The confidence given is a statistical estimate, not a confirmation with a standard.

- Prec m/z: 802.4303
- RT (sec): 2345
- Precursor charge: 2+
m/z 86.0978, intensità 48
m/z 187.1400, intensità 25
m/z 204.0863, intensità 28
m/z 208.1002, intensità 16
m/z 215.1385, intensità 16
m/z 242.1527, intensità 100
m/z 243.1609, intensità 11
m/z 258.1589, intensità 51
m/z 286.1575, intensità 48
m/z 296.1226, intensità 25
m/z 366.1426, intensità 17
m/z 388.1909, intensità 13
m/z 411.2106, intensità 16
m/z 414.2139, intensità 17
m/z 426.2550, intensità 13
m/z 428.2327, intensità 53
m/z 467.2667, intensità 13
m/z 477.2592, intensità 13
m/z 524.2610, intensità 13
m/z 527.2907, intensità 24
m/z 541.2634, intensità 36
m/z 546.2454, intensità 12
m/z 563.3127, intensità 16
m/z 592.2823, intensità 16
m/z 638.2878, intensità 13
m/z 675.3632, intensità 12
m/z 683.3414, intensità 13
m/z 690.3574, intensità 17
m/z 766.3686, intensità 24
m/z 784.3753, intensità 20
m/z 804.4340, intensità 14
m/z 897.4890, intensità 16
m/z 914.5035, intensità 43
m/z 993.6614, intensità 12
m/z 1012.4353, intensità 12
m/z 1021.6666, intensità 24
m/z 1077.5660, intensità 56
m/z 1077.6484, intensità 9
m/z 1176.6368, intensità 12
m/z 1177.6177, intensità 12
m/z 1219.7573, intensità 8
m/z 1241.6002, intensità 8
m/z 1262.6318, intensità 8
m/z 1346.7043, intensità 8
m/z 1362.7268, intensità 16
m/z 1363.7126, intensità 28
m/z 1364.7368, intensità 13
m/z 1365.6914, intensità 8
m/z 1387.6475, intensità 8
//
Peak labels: y8 = 914.5035 | y9 +Y = 1077.5660 | y10 +V = 1176.6368 | y11 +W = 1362.7268 | b2 +LQ = 242.1527 | b3 +W = 428.2327 | b5 +VY = 690.3574 | b3-17 = 411.2106 | internal-QWV = 414.2139 | internal-PLNTD = 541.2634 | imm. L/I = 86.0978
Interpretation: LQWVYIPLNTDNK (fairly high, 90%)
Mods: none
Chemical formula: C75H114N18O21
Monoisotopic mass: 1602.8406 Da
Mass error: +3.4 ppm
Explained intensity: 39%
Bond coverage: 4 of 12
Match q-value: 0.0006
Measured neutral mass: 1602.846 Da
Residues whose order the peaks leave open: L1-Q2, I6-K13

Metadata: The sample comes from Schistosoma haematobium. Experimental condition: run type: fraction series; strain: Egyptian strain; extract: OFFGEL fraction, trypsin digest; fraction: 10. enzyme=trypsin. Source instrument: TripleTOF 5600.